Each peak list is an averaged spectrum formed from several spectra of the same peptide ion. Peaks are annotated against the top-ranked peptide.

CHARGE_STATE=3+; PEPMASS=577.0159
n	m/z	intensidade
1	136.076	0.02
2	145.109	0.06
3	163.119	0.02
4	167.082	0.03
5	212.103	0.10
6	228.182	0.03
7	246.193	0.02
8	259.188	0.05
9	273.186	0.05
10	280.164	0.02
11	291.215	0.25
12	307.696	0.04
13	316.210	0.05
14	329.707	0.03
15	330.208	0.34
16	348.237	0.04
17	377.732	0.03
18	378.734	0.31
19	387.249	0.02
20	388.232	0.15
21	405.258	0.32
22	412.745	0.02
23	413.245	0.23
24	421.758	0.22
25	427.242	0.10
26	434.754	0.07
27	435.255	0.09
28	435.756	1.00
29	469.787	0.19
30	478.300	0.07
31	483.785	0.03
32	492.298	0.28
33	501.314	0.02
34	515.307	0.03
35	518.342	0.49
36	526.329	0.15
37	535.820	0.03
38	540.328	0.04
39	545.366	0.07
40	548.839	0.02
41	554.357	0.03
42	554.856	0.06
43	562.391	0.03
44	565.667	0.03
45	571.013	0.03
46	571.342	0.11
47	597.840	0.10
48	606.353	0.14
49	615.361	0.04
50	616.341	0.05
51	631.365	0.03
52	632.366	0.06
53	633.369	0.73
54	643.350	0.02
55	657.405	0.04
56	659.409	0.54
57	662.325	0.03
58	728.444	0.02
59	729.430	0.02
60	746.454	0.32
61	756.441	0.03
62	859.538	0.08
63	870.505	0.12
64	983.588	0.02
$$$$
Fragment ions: 291.215 = y1 +K(itraq4), 405.258 = y2 +N, 518.342 = y3 +L, 633.369 = y4 +D, 746.454 = y5 +L, 859.538 = y6 +L, 535.820 = y8++ +PN, 545.366 = b3 +(itraq4)-K(itraq4)GA, 273.186 = b3++, 659.409 = b4 +N, 330.208 = b4++, 378.734 = b5++ +P, 870.505 = b6 +N, 435.756 = b6++, 983.588 = b7 +L, 492.298 = b7++, 548.839 = b8++ +L, 606.353 = b9++ +D, 387.249 = y2-H2O, 388.232 = y2-NH3, 501.314 = y3-NH3, 615.361 = y4-H2O, 616.341 = y4-NH3, 728.444 = y5-H2O, 729.430 = y5-NH3, 421.758 = y6-NH3++, 427.242 = b6-NH3++, 483.785 = b7-NH3++, 540.328 = b8-NH3++, 597.840 = b9-NH3++, 571.013 = parent-H2O+++, 571.342 = parent-NH3+++, 212.103 = int. NP, 145.109 = cleaved tag
Call: (itraq4)-K(itraq4)GANPNLLDLNK(itraq4) - 99%
Mods: an iTRAQ 4-plex tag on the N-terminus, an iTRAQ 4-plex tag on K1 and an iTRAQ 4-plex tag on K12
Elemental formula: C68[13C]9H133N20[15N]3O21
Calculated mass: 1728.0259 Da
Share of listed intensity explained: 80%
Cleavages seen: 9 of 11
Order taken from the database: K1-A3

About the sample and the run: Taxonomy: Plasmodium falciparum. Fragmentation technique: HCD.